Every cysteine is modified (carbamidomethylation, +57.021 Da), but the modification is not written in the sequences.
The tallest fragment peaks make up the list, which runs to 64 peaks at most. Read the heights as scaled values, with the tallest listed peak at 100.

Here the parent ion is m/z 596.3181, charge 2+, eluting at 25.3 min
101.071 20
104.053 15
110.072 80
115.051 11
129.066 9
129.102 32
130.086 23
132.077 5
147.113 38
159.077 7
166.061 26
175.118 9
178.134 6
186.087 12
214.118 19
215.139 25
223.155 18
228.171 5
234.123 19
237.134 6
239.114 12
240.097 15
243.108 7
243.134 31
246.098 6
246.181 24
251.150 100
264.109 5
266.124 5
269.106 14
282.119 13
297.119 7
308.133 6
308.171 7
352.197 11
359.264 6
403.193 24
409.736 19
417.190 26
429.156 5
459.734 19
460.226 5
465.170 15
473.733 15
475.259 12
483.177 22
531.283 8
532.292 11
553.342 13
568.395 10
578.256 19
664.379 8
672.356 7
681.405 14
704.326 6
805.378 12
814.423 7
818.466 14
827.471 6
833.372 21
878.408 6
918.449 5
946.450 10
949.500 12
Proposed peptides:
- LEMHQGHLVK 99%
Chemical formula: C52H86N16O14S
Calculated mass: 1190.6230 Da
Backbone bonds with an ion: 7 of 9
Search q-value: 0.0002
Neutral mass: 1190.622 Da
Order not fixed by the main ion series: L1-E2, G6-H7
Matched peaks:
| m/z | ion |
|---|---|
| 101.07 | imm Q |
| 104.05 | imm M |
| 110.07 | imm H |
| 129.10 | y1-H2O |
| 130.09 | y1-NH3 |
| 147.11 | y1 |
| 186.09 | internal QG |
| 215.14 | a2 |
| 223.16 | internal HL-CO |
| 228.17 | y2-H2O |
| 243.13 | b2 |
| 246.18 | y2 |
| 251.15 | internal HL |
| 266.12 | internal HQ |
| 269.11 | internal MH |
| 308.17 | internal GHL |
| 359.26 | y3 |
| 409.74 | y7^2 |
| 417.19 | b7^2 |
| 473.73 | b8^2 |
| 475.26 | y8^2 |
| 553.34 | y5 |
| 664.38 | y6-NH3 |
| 681.41 | y6 |
| 805.38 | a7 |
| 818.47 | y7 |
| 833.37 | b7 |
| 946.45 | b8 |
| 949.50 | y8 |

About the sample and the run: Enzyme used for proteolysis: trypsin. Acquired on Q Exactive HF with HCD.